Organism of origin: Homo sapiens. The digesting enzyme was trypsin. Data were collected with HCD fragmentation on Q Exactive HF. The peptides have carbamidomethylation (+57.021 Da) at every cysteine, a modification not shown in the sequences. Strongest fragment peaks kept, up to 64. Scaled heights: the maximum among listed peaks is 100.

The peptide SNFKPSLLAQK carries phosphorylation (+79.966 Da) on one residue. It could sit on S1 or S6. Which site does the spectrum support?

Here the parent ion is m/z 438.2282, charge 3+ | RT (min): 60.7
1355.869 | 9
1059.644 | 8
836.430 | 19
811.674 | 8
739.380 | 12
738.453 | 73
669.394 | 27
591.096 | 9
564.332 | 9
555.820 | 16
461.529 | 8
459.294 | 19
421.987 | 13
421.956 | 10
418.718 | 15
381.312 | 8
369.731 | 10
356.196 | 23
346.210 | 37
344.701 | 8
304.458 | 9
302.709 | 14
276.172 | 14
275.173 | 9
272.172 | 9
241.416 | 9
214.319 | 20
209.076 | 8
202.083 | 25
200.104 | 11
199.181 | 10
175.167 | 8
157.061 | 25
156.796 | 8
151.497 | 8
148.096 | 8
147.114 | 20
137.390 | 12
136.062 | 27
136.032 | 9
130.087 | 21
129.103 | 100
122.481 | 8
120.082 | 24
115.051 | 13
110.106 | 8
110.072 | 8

The ion evidence from b2 at 202.083, y7^2+ at 418.718 and y7 at 836.430 matches a modified S6 and not a modification on S1. Site assignment: S6 (SNFKPS[Phospho]LLAQK).

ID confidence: very strong, 99%
Annotated peaks: immonium F = 120.082 | y1-18 = 129.103 | y1-17 = 130.087 | y1 = 147.114 | b2 = 202.083 | y2 = 275.173 | y3 = 346.210 | y7-98^2+ = 369.731 | y7^2+ = 418.718 | y4 = 459.294 | y10-98^2+ = 564.332 | y7-98 = 738.453 | y6 = 739.380 | y7 = 836.430